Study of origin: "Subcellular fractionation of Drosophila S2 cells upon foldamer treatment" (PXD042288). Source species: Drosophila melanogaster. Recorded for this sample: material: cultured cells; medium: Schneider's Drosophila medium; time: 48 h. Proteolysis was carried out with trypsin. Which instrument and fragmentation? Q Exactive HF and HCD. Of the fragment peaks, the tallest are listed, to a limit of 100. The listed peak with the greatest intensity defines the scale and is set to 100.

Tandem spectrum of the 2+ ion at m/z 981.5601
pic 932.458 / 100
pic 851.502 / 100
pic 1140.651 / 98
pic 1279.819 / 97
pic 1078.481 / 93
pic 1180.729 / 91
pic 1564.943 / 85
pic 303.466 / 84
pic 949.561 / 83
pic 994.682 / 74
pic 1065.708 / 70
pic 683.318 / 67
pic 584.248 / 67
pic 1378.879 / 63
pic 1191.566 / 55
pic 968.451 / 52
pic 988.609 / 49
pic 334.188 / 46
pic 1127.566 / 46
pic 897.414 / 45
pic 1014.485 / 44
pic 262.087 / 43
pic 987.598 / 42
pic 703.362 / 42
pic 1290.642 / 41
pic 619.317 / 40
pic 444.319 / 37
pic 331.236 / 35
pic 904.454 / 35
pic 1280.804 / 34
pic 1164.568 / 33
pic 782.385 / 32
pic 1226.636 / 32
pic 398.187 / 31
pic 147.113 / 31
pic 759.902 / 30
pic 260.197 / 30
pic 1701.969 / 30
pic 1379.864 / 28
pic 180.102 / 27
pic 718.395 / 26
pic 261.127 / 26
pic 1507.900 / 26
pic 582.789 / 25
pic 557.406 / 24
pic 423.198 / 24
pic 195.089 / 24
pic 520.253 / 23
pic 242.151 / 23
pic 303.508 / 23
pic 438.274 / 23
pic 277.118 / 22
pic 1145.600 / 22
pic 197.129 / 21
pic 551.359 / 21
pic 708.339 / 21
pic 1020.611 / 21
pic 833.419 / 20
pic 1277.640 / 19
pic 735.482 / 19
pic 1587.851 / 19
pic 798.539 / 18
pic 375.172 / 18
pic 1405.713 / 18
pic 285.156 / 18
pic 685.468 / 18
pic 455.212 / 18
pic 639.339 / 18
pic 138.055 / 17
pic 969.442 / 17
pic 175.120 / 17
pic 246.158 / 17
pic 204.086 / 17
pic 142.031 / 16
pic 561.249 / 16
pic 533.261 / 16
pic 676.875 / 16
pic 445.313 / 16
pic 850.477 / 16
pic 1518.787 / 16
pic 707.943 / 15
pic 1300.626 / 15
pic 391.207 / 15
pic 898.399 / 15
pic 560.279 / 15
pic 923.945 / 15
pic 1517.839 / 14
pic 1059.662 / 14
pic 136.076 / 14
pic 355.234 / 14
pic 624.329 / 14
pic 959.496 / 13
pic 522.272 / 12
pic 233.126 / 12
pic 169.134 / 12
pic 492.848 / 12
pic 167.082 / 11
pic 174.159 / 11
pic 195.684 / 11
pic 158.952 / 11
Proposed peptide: IM[+15.9949]HGEVVDAPVLQILAIK [almost certain]
Elemental formula: C89H152N22O25S; Species: Drosophila melanogaster; Precursor neutral mass: 1961.106 Da; Order not shown by the fragments: I1-M2
Peak labels:
y1 147.11
int HG 195.09
b2-CH4SO 197.13
int LQ 242.15
y2 260.20
b2 261.13
y3 331.24
b3-CH4SO 334.19
int LQI 355.23
b4-CH4SO 391.21
b3 398.19
int HGEV 423.20
int PVLQ 438.27
y4 444.32
b4 455.21
b5-CH4SO 520.25
b10(2+) 533.26
int PVLQI 551.36
y5 557.41
b11(2+) 582.79
b5 584.25
b6-CH4SO 619.32
b12(2+) 639.34
b6 683.32
y6 685.47
b13(2+) 703.36
b14(2+) 759.90
b7 782.39
y7 798.54
b8-CH4SO 833.42
y16(2+) 851.50
b8 897.41
b9-CH4SO 904.45
precursor-CH4SO(2+) 949.56
b9 968.45
y9 994.68
y10 1065.71
b11 1164.57
y11 1180.73
b12 1277.64
y12 1279.82
y13 1378.88
b13 1405.71
y14 1507.90
b14 1518.79
y15 1564.94
y16 1701.97